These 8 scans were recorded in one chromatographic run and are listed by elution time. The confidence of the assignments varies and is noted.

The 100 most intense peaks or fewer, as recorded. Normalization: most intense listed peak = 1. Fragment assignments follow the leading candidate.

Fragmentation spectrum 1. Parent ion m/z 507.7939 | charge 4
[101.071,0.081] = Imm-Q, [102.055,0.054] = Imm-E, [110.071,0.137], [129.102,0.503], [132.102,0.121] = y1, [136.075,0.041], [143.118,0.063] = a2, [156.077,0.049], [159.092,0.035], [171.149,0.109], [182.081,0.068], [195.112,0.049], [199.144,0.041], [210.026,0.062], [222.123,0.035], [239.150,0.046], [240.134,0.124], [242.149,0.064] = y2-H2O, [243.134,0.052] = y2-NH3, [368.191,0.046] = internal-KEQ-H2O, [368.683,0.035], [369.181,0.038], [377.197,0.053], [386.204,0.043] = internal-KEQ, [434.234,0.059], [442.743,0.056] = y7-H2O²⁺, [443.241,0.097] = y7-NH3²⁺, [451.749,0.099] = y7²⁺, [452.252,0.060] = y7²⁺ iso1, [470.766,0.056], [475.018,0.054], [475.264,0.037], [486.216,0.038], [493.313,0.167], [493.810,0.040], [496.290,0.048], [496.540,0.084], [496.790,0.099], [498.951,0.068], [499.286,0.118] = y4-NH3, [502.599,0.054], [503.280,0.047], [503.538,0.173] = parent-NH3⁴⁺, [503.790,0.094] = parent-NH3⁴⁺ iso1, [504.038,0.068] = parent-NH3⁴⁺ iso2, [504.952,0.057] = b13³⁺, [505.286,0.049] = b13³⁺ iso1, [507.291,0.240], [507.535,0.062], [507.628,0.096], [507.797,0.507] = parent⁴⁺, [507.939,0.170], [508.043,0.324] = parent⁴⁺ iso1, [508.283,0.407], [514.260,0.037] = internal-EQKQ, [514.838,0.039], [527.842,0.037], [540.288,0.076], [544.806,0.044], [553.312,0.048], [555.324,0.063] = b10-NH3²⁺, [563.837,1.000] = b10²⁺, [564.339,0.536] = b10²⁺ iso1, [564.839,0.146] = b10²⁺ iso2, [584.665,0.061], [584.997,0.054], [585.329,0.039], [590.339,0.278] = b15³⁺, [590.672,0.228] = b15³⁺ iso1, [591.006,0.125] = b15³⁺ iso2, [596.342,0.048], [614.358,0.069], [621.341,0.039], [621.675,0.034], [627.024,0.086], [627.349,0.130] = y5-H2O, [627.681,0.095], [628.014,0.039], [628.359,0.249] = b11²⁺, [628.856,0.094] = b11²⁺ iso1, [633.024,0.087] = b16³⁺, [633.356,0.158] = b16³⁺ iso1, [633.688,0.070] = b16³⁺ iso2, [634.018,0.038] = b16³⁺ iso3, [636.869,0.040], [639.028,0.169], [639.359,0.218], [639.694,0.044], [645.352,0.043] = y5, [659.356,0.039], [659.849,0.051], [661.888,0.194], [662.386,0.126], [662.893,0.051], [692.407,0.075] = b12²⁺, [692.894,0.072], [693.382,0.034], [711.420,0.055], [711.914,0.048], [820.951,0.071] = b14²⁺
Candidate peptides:
- AVKRIRSTVDEKEQKQL, firm, 99%
Order not fixed by the main ion series: A1-D10

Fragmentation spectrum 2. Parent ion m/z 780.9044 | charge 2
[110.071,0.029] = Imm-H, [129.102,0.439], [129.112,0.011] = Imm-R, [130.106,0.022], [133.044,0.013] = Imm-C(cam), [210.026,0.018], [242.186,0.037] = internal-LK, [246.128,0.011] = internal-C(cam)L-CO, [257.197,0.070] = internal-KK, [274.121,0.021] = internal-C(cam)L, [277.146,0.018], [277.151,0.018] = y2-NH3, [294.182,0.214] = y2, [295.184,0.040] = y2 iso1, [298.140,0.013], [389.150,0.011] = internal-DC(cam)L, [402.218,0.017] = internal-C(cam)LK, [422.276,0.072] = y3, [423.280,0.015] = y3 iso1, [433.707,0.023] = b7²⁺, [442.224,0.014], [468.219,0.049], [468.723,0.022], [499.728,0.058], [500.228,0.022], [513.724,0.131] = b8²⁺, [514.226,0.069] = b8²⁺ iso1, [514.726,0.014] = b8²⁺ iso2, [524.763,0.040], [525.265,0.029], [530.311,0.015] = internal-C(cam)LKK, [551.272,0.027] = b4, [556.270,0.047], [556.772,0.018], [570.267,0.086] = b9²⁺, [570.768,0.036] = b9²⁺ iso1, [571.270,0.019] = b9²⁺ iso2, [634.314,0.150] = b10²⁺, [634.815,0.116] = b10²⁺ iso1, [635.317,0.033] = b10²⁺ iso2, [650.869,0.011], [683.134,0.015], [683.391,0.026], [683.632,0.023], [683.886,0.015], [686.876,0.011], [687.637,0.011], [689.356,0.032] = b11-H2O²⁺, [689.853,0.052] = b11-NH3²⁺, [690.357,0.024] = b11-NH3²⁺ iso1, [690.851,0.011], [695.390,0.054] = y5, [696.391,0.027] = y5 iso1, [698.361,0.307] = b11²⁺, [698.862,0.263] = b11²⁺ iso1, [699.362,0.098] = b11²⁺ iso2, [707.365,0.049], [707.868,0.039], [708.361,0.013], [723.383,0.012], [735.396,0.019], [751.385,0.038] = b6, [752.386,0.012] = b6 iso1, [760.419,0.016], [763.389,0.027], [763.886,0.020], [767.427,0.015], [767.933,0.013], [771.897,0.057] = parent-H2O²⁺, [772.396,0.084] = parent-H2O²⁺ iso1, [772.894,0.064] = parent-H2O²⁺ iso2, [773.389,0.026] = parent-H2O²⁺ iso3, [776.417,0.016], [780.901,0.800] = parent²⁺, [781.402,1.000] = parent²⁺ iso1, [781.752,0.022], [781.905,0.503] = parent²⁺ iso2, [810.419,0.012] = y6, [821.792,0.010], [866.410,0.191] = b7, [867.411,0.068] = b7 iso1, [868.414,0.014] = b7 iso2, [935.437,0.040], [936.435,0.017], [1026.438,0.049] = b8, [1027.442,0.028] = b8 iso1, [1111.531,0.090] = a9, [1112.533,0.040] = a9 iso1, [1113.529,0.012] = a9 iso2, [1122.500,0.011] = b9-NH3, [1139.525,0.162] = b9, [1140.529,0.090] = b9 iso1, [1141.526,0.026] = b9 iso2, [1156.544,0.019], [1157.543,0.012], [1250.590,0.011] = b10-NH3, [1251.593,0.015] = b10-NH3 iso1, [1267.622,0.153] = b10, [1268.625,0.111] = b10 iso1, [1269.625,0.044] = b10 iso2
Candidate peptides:
- HRQETVDC(cam)LKKF, firm, 98%
Order not fixed by the main ion series: H1-E4, T5-V6

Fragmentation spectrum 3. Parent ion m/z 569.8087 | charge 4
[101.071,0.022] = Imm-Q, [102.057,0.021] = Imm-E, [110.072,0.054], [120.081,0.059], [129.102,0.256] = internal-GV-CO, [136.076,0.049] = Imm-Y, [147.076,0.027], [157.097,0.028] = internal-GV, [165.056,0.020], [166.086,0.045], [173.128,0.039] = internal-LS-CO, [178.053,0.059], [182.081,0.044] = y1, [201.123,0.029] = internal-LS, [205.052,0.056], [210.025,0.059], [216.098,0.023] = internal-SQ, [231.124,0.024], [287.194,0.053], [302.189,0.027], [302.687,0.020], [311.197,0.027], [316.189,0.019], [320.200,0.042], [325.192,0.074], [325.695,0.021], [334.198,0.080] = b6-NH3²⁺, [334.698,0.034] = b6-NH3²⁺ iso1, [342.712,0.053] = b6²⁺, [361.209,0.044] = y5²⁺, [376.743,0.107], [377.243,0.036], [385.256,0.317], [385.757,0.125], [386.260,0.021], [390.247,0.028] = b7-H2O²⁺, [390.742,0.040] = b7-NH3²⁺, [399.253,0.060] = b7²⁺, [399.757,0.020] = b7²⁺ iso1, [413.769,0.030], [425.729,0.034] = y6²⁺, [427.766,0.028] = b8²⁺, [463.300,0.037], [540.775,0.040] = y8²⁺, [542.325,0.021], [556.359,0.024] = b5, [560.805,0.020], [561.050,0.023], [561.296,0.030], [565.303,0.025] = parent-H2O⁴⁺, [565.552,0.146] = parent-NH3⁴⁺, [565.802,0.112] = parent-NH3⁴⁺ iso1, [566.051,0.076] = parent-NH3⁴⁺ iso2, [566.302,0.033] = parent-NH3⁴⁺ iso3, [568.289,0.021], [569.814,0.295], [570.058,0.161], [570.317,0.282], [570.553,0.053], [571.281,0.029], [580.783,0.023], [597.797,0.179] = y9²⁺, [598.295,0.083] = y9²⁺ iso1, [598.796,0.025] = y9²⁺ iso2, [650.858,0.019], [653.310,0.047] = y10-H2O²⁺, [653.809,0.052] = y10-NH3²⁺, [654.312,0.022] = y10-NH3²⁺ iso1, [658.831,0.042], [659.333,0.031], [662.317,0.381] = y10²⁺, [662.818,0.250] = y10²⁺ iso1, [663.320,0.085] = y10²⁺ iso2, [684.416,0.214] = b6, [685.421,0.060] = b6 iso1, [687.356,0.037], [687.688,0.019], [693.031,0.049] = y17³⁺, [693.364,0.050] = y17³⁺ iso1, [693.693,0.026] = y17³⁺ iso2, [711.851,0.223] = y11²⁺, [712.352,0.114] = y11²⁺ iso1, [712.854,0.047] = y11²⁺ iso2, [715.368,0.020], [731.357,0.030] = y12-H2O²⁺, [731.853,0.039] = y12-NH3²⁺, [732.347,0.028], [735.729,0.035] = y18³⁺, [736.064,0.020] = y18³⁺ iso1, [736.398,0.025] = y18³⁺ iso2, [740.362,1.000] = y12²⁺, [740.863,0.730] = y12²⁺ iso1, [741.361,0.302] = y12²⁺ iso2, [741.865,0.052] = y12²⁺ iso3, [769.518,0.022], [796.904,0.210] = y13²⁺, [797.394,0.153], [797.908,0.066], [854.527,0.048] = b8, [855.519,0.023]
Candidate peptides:
- AKRLSQIGVENTEENRRLY, firm, 99%
Order not fixed by the main ion series: R3-S5, T12-E13, N15-L18

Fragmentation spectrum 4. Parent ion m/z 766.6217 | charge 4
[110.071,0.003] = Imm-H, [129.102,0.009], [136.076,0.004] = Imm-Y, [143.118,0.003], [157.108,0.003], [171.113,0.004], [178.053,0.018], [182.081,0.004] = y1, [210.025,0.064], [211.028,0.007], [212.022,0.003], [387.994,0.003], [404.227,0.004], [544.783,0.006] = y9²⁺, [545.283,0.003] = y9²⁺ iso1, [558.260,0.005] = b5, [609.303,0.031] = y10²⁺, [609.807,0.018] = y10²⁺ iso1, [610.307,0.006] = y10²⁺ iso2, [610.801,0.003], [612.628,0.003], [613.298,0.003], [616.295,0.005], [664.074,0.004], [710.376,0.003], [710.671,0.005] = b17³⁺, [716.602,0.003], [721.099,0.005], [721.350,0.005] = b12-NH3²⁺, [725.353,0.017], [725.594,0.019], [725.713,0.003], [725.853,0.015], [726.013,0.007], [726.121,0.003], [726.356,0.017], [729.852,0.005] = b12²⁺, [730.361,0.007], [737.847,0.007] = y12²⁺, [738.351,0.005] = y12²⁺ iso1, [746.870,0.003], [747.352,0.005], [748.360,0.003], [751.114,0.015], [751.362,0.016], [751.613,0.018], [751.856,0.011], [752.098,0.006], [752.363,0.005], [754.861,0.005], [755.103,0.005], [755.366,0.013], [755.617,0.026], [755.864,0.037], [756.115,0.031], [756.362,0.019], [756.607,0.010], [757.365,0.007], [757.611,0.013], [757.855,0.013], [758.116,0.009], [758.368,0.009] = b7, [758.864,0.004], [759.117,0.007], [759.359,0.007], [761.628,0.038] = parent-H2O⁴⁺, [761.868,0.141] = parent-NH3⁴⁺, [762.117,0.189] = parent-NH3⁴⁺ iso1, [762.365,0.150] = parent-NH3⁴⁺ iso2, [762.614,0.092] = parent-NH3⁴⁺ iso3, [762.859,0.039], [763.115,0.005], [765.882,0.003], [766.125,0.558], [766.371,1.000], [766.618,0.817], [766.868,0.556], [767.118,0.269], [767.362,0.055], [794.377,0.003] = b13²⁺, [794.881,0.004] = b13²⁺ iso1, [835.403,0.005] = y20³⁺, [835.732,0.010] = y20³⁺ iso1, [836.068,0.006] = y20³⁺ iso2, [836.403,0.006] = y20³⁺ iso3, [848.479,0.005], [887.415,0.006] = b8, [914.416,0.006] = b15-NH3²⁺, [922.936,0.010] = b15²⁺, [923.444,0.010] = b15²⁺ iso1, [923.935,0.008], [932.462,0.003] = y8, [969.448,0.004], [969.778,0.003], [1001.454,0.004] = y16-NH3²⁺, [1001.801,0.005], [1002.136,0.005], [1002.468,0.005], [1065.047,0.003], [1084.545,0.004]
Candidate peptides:
- RGTNESLERQMREQEERHVREAASY picked at isotope +2, good, 90%
Order not fixed by the main ion series: R1-E5, S6-L7, R9-R12, Q14-E15, H18-S24

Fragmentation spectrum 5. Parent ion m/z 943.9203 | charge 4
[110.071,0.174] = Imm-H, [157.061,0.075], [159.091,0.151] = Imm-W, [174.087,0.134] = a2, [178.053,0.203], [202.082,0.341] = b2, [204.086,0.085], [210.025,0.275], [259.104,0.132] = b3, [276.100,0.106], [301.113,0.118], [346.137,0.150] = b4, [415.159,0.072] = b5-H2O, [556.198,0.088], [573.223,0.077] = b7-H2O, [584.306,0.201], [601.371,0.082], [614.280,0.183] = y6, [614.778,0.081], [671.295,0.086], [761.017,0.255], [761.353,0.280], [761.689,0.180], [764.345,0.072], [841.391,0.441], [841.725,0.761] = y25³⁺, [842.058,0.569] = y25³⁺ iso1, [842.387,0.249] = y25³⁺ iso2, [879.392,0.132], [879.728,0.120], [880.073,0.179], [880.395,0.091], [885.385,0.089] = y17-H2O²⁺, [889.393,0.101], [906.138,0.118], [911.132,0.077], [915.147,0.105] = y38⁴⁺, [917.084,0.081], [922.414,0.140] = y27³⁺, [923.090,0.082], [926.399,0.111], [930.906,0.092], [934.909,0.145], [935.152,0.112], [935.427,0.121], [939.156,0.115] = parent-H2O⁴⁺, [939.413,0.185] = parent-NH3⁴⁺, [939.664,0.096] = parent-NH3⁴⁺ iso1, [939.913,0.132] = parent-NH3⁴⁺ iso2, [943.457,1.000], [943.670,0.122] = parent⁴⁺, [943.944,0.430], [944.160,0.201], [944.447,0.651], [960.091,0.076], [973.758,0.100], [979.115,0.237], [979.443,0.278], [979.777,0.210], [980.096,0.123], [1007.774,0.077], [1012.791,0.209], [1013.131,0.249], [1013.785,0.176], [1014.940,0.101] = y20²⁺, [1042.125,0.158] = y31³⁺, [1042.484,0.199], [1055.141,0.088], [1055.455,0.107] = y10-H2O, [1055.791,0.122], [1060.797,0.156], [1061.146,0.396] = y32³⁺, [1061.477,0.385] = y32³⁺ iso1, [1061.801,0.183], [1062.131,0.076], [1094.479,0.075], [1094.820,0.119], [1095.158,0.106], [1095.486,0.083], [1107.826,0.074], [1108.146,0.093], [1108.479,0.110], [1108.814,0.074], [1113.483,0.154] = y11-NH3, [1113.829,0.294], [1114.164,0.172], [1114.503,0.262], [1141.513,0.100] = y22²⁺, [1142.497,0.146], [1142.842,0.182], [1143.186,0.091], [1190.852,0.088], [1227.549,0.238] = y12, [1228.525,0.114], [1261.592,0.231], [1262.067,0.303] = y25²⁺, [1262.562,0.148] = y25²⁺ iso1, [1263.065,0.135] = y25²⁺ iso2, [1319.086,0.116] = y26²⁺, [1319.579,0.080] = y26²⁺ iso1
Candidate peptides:
- NSGSSGTGSTGNQNPGSPRPGSTGTWN(deam)PGSSERGSAGHW picked at isotope +1, tentative, 45%
- NSGSSGTGSTGNQNPGSPRPGSTGTWNPGSSERGSAGHW picked at isotope +2, tentative, 40%

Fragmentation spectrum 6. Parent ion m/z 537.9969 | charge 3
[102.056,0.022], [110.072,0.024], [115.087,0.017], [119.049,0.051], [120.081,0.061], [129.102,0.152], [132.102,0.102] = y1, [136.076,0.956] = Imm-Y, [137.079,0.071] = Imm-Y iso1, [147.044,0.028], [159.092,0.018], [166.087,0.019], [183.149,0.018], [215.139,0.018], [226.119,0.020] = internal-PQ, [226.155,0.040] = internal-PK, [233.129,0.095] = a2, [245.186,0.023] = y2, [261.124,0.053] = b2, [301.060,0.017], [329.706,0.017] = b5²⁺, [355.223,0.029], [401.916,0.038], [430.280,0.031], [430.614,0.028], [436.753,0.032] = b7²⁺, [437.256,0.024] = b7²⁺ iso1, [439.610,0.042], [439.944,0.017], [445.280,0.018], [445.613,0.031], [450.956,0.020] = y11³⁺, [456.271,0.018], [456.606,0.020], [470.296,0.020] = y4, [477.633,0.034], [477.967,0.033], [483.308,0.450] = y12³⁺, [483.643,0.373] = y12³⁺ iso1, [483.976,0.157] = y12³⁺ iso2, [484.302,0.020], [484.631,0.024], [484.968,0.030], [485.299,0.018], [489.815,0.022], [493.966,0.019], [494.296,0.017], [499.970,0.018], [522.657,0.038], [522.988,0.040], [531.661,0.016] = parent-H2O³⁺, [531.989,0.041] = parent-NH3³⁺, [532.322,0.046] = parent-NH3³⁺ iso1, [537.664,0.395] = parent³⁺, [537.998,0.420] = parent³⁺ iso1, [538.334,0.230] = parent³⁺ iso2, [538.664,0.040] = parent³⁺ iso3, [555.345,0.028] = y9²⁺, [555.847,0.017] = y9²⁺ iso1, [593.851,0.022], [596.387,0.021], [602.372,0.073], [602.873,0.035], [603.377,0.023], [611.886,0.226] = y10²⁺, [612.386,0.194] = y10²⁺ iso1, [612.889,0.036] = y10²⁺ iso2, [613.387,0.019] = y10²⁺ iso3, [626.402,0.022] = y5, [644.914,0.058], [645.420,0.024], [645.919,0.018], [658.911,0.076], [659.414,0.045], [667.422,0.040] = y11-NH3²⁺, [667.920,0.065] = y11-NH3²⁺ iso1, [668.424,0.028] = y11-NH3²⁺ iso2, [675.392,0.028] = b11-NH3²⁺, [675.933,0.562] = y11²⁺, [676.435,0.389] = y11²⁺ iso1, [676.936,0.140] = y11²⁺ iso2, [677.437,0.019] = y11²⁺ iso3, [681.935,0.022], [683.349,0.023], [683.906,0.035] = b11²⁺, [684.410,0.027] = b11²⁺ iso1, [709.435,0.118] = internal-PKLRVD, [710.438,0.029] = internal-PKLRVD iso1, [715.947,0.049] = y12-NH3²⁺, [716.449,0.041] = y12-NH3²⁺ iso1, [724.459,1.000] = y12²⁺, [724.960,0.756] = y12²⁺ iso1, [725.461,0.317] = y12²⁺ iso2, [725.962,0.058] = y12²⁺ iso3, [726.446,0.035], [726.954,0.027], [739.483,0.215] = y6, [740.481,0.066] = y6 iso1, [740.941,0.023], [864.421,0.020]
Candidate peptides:
- YPKLRVDIRPQLL picked at isotope +1, firm, 99%
Order not fixed by the main ion series: V6-D7, P10-Q11

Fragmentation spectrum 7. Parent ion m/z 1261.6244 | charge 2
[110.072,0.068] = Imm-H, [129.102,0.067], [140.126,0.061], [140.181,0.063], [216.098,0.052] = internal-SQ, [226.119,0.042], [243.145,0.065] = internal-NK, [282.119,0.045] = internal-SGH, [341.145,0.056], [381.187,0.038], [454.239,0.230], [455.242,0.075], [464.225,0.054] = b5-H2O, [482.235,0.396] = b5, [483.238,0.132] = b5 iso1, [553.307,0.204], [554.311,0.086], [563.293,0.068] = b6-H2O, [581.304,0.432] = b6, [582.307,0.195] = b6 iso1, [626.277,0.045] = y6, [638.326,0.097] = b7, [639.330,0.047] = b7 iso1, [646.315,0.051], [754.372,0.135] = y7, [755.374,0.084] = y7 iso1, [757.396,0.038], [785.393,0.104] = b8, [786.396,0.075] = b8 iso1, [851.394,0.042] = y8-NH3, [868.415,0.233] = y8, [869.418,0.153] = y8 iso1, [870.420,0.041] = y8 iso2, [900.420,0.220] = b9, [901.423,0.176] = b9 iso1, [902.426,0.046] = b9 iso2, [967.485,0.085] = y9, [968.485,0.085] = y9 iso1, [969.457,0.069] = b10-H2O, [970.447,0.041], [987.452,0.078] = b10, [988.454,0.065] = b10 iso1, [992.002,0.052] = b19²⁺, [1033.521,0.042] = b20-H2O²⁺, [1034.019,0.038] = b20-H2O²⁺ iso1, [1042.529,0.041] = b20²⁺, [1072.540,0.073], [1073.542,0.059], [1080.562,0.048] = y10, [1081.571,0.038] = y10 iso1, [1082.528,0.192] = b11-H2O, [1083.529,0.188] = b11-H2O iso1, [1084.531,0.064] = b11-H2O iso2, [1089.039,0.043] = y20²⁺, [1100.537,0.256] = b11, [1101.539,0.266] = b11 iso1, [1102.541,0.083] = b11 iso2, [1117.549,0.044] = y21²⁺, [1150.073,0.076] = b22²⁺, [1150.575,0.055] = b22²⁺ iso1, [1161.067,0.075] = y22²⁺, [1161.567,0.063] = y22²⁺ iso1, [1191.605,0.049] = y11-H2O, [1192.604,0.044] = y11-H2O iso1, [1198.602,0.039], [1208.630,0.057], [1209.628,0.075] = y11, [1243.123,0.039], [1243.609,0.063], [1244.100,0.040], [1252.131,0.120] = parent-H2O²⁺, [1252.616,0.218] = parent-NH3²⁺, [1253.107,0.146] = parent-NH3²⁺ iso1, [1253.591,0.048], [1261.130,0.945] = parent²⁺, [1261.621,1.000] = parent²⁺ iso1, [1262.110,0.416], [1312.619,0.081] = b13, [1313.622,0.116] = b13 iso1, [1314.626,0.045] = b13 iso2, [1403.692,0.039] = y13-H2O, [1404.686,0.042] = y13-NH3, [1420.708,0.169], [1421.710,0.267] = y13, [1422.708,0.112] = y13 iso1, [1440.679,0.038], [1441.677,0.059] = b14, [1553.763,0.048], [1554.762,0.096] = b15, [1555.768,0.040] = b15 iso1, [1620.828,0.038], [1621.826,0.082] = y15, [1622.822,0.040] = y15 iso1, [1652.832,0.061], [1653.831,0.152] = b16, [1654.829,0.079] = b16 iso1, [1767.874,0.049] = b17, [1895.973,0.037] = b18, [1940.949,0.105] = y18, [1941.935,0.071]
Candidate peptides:
- SLSGHVGFDSLPDQ(deam)LVNKSTSQGF picked at isotope +1, good, 90%
Order not fixed by the main ion series: S1-L2, P12-D13, S21-Q22, G23-F24

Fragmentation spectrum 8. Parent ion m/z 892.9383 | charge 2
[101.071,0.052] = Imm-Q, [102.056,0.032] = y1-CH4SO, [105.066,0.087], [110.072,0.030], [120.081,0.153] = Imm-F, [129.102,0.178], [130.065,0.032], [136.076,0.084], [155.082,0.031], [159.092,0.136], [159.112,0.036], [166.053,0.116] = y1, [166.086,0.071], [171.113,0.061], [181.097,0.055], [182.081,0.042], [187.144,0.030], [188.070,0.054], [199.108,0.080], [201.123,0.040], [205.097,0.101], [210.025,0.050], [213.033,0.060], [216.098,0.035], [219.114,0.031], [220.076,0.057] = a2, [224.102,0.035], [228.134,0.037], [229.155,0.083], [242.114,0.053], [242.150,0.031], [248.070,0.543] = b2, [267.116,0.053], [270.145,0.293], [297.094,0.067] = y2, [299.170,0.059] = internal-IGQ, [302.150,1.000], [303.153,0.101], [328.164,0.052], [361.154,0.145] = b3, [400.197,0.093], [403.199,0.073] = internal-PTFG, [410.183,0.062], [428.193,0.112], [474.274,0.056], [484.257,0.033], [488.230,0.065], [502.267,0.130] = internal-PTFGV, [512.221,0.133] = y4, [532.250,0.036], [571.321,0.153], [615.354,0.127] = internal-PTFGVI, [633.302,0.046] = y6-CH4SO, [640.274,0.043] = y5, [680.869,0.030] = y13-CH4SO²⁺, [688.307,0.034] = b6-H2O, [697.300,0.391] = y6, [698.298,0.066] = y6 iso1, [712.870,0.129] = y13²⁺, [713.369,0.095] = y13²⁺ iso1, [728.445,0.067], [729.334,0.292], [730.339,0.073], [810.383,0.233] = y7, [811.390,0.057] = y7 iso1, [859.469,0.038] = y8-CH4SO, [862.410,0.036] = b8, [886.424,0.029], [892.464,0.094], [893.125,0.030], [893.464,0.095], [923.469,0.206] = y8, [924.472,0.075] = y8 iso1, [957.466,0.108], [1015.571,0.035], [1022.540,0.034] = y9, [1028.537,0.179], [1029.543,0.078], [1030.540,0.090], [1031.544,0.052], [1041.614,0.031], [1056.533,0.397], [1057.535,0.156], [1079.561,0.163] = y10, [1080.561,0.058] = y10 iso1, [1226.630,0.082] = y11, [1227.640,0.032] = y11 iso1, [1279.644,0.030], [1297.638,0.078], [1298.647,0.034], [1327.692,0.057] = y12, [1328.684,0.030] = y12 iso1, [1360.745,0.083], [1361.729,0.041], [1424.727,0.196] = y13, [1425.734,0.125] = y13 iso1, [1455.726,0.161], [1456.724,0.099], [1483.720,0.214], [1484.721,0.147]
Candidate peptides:
- SC(cam)LPTFGVIIGQKSMM(ox), tentative, 60%
- SC(cam)LPTFGVIIGQKSM(ox)M, speculative, 35%

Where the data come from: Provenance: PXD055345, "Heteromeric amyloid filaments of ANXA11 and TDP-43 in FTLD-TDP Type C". Sample source (organism): Homo sapiens. Conditions of this sample: material: prefrontal cortex, sarkosyl-insoluble filament extract; clinical group: FTLD-TDP type C; extract: sarkosyl-insoluble, chymotrypsin digest; fraction: 3. Proteolytic enzyme: chymotrypsin. Spectra were recorded on Q Exactive Plus using HCD fragmentation.